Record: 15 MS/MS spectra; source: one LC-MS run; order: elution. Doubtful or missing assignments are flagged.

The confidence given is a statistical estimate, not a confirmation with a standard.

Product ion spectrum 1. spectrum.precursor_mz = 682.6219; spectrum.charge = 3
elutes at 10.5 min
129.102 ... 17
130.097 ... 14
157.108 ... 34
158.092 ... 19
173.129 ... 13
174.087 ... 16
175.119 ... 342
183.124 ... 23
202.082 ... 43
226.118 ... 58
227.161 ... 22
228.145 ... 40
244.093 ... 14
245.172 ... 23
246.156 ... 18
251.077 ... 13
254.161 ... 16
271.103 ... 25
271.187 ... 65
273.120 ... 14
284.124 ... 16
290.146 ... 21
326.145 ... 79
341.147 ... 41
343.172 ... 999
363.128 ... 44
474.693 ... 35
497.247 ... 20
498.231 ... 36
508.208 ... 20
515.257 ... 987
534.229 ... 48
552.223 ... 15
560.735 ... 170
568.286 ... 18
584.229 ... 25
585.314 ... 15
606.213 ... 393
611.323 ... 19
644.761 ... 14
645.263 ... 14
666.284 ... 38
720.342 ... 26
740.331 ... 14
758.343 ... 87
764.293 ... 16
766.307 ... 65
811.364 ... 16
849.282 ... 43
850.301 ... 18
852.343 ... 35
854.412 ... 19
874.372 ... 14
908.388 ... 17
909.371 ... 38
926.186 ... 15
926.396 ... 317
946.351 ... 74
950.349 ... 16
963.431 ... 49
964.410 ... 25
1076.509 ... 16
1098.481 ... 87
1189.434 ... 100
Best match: RADPQDGADPQDGADPQDR plus a sodium ion in place of a proton (+21.982 Da), site not determined
Assignment confidence: 90%
Competing matches: n/a
Protein: Germ cell nuclear acidic protein (Gcna, A0A1D9BZF0)
Organism: Mus musculus
Assignments: b3 (343.172); y4 (515.257); internal-PQDGAD[Cation:Na] (606.213); y1 (175.119); y10 (1098.481); y7 (758.343); b3-17 (326.145); b15^2 (766.307); internal-PQ (226.118); internal-D[Cation:Na]PQ (363.128); internal-DPQ (341.147); b2 (228.145); b6-17 (666.284); y4-17 (498.231); y16^2 (852.343); b9^2 (474.693); y1-18 (157.108); internal-PQDGAD (584.229); y2 (290.146); y4-18 (497.247); y1-17 (158.092); b5 (568.286); internal-ADP (284.124); b8 (811.364); b12^2+i (645.263); y2-17 (273.120); b7 (740.331); internal-QD (244.093); b12^2 (644.761)

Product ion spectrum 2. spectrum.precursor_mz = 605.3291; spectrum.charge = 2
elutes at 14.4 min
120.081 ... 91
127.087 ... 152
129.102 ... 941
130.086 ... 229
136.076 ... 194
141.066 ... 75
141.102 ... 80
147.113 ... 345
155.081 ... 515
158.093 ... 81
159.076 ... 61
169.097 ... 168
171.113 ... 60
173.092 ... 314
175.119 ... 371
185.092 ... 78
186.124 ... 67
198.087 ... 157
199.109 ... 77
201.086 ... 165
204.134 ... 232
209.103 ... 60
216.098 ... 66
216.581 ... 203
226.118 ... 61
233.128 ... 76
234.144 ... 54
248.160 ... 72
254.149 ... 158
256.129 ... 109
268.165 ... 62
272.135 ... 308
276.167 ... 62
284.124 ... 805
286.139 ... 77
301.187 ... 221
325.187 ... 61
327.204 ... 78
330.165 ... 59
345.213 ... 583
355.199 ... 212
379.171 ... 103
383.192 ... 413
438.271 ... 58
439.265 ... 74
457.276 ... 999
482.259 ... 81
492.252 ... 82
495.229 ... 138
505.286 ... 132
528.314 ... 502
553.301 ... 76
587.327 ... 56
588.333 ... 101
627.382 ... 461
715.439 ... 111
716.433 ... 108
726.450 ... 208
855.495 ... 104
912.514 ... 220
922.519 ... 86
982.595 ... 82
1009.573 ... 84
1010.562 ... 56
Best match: AEPGEVVAPK[Formyl]GK
Assignment confidence: 90%
Competing matches: n/a
Protein: Poly [ADP-ribose] polymerase (Parp1, Q921K2)
Organism: Mus musculus
Assignments: y4 (457.276); y1-18 (129.102); internal-EPG (284.124); y5 (528.314); y6 (627.382); internal-PGEV (383.192); y1 (147.113); a2 (173.092); y2 (204.134); y1-17 (130.086); y9 (912.514); y7 (726.450); b2 (201.086); y10^2 (505.286); y8 (855.495); y10 (1009.573); internal-PGEVV (482.259); internal-GEV (286.139); internal-PGEVVA (553.301); y4-18 (439.265); y2-18 (186.124); internal-VAP (268.165); internal-APK[Formyl] (325.187)

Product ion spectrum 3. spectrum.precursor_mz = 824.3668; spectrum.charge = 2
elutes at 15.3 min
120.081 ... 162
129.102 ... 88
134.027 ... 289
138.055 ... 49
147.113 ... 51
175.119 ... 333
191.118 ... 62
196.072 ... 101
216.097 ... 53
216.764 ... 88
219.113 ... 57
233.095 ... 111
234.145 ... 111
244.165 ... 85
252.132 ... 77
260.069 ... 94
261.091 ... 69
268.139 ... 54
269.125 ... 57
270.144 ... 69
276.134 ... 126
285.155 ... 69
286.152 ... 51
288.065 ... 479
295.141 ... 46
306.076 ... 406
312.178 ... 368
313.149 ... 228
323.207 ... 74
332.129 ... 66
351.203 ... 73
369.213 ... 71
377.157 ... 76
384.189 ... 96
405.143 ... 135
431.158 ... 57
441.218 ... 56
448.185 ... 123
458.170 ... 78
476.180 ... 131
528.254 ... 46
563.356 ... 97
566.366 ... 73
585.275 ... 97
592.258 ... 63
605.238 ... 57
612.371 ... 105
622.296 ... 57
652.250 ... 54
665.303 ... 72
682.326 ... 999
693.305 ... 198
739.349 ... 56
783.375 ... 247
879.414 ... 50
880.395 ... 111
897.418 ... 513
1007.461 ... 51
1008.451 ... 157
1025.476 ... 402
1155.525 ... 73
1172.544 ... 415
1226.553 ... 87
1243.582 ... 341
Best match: GSC[+58.0055]VAFQNTPGSEHR
Assignment confidence: 90%
Competing matches: n/a
Protein: Lamina-associated polypeptide 2, isoforms alpha/zeta (Tmpo, Q61033)
Organism: Mus musculus
Assignments: y6 (682.326); y8 (897.418); b3-18 (288.065); y10 (1172.544); b3 (306.076); y9 (1025.476); y2 (312.178); y11 (1243.582); y1 (175.119); y7 (783.375); internal-NTP (313.149); F immonium (120.081); y9-17 (1008.451); b4 (405.143); b5 (476.180); internal-FQ (276.134); a5 (448.185); y8-17 (880.395); internal-C[+58.0055]V-28 (233.095); y5 (585.275); y11-17 (1226.553); b5-18 (458.170); y10-17 (1155.525); y6-17 (665.303); internal-C[+58.0055]V (261.091); internal-C[+58.0055]VA (332.129); internal-AF-28 (191.118); y11^2 (622.296); b6-18 (605.238); internal-AF (219.113); y3 (441.218); internal-NT (216.097); y9-18 (1007.461); y8-18 (879.414); internal-NTP-18 (295.141); y4 (528.254)

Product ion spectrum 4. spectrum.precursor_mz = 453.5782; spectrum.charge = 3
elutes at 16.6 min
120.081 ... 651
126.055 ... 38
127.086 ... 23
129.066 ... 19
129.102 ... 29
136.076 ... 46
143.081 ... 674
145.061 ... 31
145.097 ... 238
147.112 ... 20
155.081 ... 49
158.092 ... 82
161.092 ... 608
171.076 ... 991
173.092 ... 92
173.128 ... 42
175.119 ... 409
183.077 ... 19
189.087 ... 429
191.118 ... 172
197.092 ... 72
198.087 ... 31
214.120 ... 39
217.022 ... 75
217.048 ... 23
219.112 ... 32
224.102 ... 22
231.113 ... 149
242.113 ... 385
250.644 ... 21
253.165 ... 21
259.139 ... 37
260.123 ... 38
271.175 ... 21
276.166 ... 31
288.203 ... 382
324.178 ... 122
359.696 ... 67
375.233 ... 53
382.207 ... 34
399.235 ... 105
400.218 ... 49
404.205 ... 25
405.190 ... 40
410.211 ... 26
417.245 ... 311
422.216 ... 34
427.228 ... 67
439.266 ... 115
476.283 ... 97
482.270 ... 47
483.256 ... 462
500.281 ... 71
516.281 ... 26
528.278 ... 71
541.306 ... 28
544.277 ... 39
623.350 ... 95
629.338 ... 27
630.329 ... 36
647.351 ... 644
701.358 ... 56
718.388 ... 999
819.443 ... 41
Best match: QK[Formyl]HQSVFTVTR
Assignment confidence: 30%
Competing matches: n/a
Assignments: b2^2 (143.081); F immonium (120.081); y1 (175.119); y4 (476.283); y5 (623.350); y1-17 (158.092); y3 (375.233); b3-17 (405.190); y2-17 (259.139); b3 (422.216); y2 (276.166); b3-18 (404.205)

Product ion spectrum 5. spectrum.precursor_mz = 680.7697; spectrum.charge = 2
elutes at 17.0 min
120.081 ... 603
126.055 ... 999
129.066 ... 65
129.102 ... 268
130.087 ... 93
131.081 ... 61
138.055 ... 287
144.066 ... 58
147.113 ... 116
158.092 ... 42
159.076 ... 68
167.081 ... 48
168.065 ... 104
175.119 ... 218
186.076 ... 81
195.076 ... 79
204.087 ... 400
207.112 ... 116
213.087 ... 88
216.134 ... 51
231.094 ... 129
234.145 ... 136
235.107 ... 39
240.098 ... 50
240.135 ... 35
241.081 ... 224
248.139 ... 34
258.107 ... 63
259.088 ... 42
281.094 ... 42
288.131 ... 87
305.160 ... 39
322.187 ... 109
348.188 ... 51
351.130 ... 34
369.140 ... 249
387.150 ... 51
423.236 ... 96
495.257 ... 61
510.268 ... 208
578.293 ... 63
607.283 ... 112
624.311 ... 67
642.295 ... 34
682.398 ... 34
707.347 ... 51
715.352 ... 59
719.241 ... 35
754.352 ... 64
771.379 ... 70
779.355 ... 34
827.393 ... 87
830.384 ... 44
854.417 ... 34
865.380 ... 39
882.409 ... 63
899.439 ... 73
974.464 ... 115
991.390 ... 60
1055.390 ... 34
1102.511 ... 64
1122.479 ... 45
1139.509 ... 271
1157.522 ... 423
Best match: ASFC[+58.0055]DHM[+15.9949]FNSK
Assignment confidence: 90%
Competing matches: n/a
Assignments: F immonium (120.081); y1-18 (129.102); y2 (234.145); y1 (147.113); y1-17 (130.087); b3-18 (288.131); b2 (159.076); y5-64 (578.293); a2 (131.081); y4 (495.257); y8-64 (991.390); y6-64 (715.352); y2-18 (216.134); y3 (348.188); y7-64 (830.384); b6 (719.241); y6 (779.355); y8 (1055.390); y5 (642.295)

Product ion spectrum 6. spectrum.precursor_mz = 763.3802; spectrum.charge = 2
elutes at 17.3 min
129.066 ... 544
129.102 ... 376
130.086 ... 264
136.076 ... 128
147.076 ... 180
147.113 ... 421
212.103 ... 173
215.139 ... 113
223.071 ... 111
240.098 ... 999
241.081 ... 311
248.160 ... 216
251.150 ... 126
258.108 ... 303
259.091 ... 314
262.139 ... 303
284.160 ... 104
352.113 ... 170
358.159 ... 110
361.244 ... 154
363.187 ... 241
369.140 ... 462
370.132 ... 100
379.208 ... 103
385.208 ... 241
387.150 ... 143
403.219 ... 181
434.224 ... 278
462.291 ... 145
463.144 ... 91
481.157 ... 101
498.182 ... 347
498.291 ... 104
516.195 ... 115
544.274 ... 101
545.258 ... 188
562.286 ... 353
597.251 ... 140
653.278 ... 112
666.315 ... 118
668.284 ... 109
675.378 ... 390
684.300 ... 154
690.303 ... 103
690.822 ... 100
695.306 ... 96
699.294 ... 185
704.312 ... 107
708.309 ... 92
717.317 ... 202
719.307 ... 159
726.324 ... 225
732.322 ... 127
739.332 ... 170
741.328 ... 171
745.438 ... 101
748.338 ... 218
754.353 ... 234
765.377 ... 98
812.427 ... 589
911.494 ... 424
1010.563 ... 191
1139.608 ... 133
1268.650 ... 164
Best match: EQEEVVHLQATDK
Assignment confidence: 99%
Competing matches: n/a
Assignments: b2-18 (240.098); y7 (812.427); b3-18 (369.140); y8 (911.494); y1 (147.113); y1-18 (129.102); y5 (562.286); b4-18 (498.182); internal-EE (259.091); b2-17 (241.081); b2 (258.108); y2 (262.139); y4 (434.224); y1-17 (130.086); y3 (363.187); y9 (1010.563); y5-17 (545.258); y11 (1268.650); b3 (387.150); b5-18 (597.251); y10 (1139.608); internal-HL (251.150); b4 (516.195); internal-EEV (358.159); internal-HLQ (379.208); y5-18 (544.274)

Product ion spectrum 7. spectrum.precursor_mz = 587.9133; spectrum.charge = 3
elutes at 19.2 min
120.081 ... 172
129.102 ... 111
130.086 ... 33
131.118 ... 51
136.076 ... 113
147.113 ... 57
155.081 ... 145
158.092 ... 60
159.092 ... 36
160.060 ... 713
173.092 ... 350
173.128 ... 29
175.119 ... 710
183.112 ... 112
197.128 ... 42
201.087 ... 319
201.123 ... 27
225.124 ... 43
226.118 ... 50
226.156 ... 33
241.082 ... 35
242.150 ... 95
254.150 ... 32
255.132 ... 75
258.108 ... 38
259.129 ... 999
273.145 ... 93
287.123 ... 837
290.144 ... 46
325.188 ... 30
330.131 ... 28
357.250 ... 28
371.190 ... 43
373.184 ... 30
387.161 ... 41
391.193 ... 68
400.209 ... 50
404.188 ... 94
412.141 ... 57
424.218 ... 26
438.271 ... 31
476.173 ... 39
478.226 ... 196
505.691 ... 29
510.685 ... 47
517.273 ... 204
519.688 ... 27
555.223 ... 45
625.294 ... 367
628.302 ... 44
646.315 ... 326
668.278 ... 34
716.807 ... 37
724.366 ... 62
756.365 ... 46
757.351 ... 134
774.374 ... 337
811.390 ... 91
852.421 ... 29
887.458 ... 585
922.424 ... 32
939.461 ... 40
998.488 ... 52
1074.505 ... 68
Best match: AEEPGVSDQSVFSSER, carrying a calcium ion in place of two protons (+37.947 Da) at an undetermined site
Assignment confidence: 90%
Competing matches: n/a
Protein: Lamina-associated polypeptide 2, isoforms alpha/zeta (Tmpo, Q61033)
Organism: Mus musculus
Assignments: y1 (175.119); y5 (625.294); a2 (173.092); b2 (201.087); y4 (478.226); F immonium (120.081); y7 (811.390); y3 (391.193); y6 (724.366); y1-17 (158.092); y8 (939.461); y13^2 (716.807); y12^2 (668.278); y8-17 (922.424); internal-PGV (254.150); y3-18 (373.184); b3 (330.131)

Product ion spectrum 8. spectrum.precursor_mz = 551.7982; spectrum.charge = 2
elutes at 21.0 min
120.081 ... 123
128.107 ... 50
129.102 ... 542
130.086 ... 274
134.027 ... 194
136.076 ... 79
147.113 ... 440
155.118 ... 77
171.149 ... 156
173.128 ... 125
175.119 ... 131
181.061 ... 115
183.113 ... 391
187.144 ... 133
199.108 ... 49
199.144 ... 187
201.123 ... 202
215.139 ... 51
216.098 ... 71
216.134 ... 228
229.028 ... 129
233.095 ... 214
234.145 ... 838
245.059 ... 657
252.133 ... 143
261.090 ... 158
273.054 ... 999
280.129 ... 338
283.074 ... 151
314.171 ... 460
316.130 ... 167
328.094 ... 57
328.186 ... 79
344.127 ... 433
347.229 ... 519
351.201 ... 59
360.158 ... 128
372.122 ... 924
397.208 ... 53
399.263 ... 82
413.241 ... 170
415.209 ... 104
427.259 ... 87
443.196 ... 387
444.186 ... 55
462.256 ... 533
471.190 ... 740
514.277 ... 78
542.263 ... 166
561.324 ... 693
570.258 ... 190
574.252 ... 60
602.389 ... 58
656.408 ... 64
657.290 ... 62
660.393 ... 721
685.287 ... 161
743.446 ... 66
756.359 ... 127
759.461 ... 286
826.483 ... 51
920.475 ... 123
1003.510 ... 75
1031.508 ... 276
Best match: VT[-18.0106]C[+58.0055]VVVDISK
Assignment confidence: 40%
Competing matches: n/a
Assignments: y2 (234.145); y6 (660.393); y5 (561.324); internal-T[-18.0106]C[+58.0055] (245.059); y1-18 (129.102); y4 (462.256); y3 (347.229); internal-VVD (314.171); y1 (147.113); b3 (344.127); b2 (183.113); b4 (443.196); y7 (759.461); y1-17 (130.086); y2-18 (216.134); internal-C[+58.0055]V-28 (233.095); internal-IS (201.123); internal-VV (199.144); internal-VVVD (413.241); a3 (316.130); b5 (542.263); internal-C[+58.0055]V (261.090); internal-VV-28 (171.149); internal-C[+58.0055]VV (360.158); b7 (756.359); internal-IS-28 (173.128); y8 (920.475); internal-VDI (328.186); a2 (155.118); y9 (1003.510)

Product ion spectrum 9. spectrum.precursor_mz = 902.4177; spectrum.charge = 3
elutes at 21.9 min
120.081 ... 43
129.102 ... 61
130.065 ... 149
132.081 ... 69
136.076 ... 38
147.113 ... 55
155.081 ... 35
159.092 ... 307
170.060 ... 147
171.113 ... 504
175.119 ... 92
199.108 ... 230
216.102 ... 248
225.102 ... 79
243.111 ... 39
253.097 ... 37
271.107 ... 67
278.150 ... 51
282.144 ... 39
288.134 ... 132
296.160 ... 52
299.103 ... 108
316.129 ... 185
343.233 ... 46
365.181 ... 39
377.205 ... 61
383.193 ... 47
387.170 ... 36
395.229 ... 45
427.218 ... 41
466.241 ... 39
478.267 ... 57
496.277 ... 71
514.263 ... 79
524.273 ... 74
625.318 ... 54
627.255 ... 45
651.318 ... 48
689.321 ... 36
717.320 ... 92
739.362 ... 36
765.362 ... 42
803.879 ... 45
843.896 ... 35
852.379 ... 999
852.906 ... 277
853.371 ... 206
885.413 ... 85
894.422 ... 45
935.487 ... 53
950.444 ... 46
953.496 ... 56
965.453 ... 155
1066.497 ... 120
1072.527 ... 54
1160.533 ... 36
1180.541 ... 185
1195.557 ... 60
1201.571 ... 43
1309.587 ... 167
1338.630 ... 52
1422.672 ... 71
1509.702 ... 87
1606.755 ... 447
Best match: WEAGNTFTC[+58.0055]SVLHEGLHNHHTEK
Assignment confidence: 90%
Competing matches: n/a
Assignments: W immonium (159.092); b2 (316.129); a2 (288.134); y4 (514.263); y1-18 (129.102); y3 (377.205); y21^2 (1195.557); y1 (147.113); y9 (1072.527); y11 (1338.630); y5 (651.318); y16^2 (950.444); F immonium (120.081); y10 (1201.571); y6 (765.362); b3 (387.170)

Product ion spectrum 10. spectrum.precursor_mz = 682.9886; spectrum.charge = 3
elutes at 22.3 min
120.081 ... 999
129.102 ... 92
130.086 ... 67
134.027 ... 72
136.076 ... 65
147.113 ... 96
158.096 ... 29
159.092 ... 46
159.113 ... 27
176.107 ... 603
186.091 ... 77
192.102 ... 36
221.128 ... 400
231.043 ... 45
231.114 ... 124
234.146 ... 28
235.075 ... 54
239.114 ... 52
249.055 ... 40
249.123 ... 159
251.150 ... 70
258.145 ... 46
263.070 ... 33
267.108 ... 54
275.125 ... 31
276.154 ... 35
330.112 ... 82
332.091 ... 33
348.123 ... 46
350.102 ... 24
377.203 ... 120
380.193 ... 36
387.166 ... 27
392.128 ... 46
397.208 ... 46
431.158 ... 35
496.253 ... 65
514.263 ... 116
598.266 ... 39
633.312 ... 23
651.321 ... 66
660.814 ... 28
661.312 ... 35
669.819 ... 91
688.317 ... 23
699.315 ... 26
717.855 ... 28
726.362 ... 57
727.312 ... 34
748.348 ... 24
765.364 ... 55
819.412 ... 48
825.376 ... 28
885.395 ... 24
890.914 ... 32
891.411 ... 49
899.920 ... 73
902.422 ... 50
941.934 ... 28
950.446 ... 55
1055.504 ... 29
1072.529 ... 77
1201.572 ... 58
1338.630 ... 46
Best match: FTC[+58.0055]SVLHEGLHNHHTEK
Assignment confidence: 90%
Competing matches: n/a
Assignments: F immonium (120.081); a2 (221.128); b2 (249.123); b2-18 (231.114); y3 (377.203); y4 (514.263); y1 (147.113); y1-18 (129.102); y11^2 (669.819); internal-C[+58.0055]SV-18 (330.112); y9 (1072.529); y15^2 (899.920); internal-LH (251.150); y1-17 (130.086); y5 (651.321); y4-18 (496.253); y10 (1201.572); y12^2 (726.362); y6 (765.364); y16^2 (950.446); internal-HE (267.108); internal-TC[+58.0055]-28 (235.075); internal-HT (239.114); y7 (902.422); y15-17^2 (891.411); y14^2 (819.412); internal-C[+58.0055]SV (348.123); b3-18 (392.128); y11 (1338.630); y2-18 (258.145); internal-C[+58.0055]S-18 (231.043); internal-C[+58.0055]S (249.055); internal-LHE (380.193); y2 (276.154); y11-18^2+i (661.312); internal-TC[+58.0055] (263.070); internal-TC[+58.0055]S-18 (332.091); y15-18^2 (890.914); internal-HH (275.125); y9-17 (1055.504); y11-18^2 (660.814); internal-TC[+58.0055]S (350.102); y7-17 (885.395); y5-18 (633.312)

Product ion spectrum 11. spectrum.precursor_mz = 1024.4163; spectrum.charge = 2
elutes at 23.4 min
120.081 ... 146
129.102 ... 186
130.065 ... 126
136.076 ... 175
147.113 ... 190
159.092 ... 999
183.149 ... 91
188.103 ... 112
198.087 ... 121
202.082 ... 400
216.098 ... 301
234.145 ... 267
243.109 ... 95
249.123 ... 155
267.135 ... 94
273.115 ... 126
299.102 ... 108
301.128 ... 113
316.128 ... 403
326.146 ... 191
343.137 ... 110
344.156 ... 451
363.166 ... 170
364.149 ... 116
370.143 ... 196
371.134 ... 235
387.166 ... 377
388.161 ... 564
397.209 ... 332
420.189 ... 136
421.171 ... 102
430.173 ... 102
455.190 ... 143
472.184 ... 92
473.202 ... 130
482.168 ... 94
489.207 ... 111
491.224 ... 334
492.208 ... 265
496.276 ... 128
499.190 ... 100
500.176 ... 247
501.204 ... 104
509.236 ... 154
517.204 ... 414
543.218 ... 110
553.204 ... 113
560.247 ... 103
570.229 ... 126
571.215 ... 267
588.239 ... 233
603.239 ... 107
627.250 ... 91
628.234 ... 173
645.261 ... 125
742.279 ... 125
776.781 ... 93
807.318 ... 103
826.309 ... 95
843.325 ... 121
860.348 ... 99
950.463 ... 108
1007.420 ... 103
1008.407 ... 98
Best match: QNGSNDSDRYSDNDEDSK via the M+2 peak
Assignment confidence: 25%
Competing matches: n/a
Assignments: b4 (387.166); y2 (234.145); y1 (147.113); y1-18 (129.102); Y immonium (136.076); b5 (501.204); b2 (243.109)

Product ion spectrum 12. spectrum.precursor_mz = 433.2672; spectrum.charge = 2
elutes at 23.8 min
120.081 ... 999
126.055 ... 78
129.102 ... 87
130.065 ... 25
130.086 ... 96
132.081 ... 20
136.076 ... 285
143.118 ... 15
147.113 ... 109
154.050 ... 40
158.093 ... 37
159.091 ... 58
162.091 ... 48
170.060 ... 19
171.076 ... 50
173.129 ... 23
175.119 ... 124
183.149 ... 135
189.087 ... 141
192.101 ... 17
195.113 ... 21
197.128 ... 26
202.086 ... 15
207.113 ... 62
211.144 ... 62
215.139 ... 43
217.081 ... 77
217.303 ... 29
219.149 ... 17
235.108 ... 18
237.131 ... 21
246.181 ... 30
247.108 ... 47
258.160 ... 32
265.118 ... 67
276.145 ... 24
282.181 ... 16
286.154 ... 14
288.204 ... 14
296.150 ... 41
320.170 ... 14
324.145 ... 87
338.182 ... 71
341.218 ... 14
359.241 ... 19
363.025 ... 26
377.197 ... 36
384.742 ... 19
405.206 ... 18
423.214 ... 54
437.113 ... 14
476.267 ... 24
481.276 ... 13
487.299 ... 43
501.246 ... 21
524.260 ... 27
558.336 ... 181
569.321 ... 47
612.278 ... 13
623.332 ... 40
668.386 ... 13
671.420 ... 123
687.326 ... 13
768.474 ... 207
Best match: PPLAQAIR
Assignment confidence: 99%
Competing matches: n/a
Protein: Lamina-associated polypeptide 2, isoforms alpha/zeta (Tmpo, Q61033)
Organism: Mus musculus
Assignments: y7 (768.474); y5 (558.336); y1 (175.119); y6 (671.420); y4 (487.299); y1-17 (158.093); b2 (195.113); y3 (359.241); y7^2 (384.742); y2 (288.204)

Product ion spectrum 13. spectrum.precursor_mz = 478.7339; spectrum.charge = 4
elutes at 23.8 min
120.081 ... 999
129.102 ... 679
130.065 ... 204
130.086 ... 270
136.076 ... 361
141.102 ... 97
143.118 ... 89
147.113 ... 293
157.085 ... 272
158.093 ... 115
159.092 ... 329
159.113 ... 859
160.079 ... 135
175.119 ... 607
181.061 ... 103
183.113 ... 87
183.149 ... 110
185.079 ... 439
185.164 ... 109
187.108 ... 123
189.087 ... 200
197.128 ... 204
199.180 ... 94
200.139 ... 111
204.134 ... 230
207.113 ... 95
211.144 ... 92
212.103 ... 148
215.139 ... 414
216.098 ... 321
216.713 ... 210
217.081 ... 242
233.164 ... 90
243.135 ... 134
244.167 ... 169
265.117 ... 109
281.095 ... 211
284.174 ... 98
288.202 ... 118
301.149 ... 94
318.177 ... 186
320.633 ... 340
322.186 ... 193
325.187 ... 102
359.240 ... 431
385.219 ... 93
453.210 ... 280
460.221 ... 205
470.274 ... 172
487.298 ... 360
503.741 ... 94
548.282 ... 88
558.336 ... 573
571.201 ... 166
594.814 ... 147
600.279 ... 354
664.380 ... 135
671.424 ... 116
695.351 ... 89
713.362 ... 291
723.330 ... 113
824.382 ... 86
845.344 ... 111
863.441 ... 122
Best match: AKPNLEC[+58.0055]FSPAFYTHK via the M+1 peak
Assignment confidence: 90%
Competing matches: n/a
Protein: TNF receptor-associated factor 4 (Traf4, Q61382)
Organism: Mus musculus
Assignments: F immonium (120.081); y1-18 (129.102); Y immonium (136.076); b11-17^2 (600.279); y1 (147.113); y1-17 (130.086); b6-18^2 (318.177); y7 (863.441); b2 (200.139); internal-PNL (325.187); y2 (284.174); y3 (385.219); y5 (695.351); y4 (548.282); b2-17 (183.113)

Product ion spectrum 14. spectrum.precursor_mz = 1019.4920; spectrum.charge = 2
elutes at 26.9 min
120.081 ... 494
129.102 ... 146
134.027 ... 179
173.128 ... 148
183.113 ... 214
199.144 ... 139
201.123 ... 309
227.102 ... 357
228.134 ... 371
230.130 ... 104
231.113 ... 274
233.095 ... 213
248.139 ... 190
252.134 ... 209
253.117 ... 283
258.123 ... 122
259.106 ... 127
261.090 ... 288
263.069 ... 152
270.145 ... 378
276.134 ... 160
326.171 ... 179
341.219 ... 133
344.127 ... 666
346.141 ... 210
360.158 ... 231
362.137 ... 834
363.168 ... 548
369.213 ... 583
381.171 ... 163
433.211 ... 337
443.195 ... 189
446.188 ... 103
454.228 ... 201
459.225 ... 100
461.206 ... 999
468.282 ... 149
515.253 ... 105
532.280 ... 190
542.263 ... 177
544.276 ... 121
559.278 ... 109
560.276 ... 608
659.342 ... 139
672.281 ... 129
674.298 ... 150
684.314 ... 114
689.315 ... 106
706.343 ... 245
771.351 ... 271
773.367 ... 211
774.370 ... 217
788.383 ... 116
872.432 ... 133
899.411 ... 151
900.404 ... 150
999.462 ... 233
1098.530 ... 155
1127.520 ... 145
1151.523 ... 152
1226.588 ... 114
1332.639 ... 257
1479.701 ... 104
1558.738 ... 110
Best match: VTC[+58.0055]VVVDISKDDPEVQFS
Assignment confidence: 90%
Competing matches: n/a
Assignments: b4 (461.206); b3 (362.137); b3-18 (344.127); b5 (560.276); y3-18 (363.168); F immonium (120.081); internal-VQ (228.134); internal-PE (227.102); a4 (433.211); b2 (201.123); internal-C[+58.0055]V (261.090); y2 (253.117); b14-17^2 (771.351); b12 (1332.639); y6 (706.343); internal-C[+58.0055]VV (360.158); b7 (774.370); b2-18 (183.113); internal-C[+58.0055]V-28 (233.095); internal-PEVQ (454.228); a5 (532.280); internal-QF-28 (248.139); b4-18 (443.195); internal-PEV (326.171); b5-18 (542.263); internal-QF (276.134); internal-TC[+58.0055] (263.069); y10 (1151.523); a2 (173.128); b6 (659.342); internal-VV (199.144); b14 (1558.738); y6-17 (689.315); internal-SKDD (446.188); internal-C[+58.0055]VVV (459.225)

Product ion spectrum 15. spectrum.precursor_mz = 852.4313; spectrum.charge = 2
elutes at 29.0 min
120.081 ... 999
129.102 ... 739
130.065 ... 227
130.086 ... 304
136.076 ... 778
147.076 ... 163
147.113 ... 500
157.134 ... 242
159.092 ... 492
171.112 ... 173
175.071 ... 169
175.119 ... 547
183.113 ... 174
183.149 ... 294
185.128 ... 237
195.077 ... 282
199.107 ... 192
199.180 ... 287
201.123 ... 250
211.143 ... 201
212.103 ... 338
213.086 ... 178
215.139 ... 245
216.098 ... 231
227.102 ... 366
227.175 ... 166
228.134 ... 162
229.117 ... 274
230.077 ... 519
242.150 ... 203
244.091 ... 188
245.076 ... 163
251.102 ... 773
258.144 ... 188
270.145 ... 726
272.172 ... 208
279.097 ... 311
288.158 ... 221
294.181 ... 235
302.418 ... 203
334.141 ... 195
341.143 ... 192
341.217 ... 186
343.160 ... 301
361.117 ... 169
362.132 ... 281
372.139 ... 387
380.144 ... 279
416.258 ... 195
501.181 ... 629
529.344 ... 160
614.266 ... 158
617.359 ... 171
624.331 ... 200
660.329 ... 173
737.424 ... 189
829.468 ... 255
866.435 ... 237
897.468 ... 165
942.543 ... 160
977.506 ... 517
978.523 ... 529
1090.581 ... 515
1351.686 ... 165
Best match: [Acetyl]-VDDEILGFISEATPR
Assignment confidence: 90%
Competing matches: n/a
Protein: Lamina-associated polypeptide 2, isoforms alpha/zeta (Tmpo, Q61033)
Organism: Mus musculus
Assignments: F immonium (120.081); internal-ATP (270.145); b4 (501.181); y1 (175.119); y9 (977.506); y10 (1090.581); b3 (372.139); a2 (229.117); y2 (272.172); y6 (660.329); b5 (614.266)

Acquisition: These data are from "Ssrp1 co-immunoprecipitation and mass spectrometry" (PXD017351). The sample was obtained from Mus musculus. The study asks how the histone H2A/H2B chaperone FACT silences endogenous retroviruses in mouse embryonic stem cells. To find Ssrp1 interaction partners, HA-tagged Ssrp1 was immunoprecipitated from mouse embryonic stem cells and compared with cells expressing the HA tag alone. Anti-HA magnetic bead immunoprecipitation from cell lysates, SDS elution, SDS-PAGE, digestion and labelling; EASY-nLC 1200 coupled to Q Exactive HF-X; searched with Proteome Discoverer 2.2. Sample conditions: strain: E14 embryonic stem cells; material: cells; treatment: control: 3HA tag only (empty pCAG-3HA); extract: anti-HA immunoprecipitation. Protein cleavage by trypsin. MS/MS fragmentation: HCD.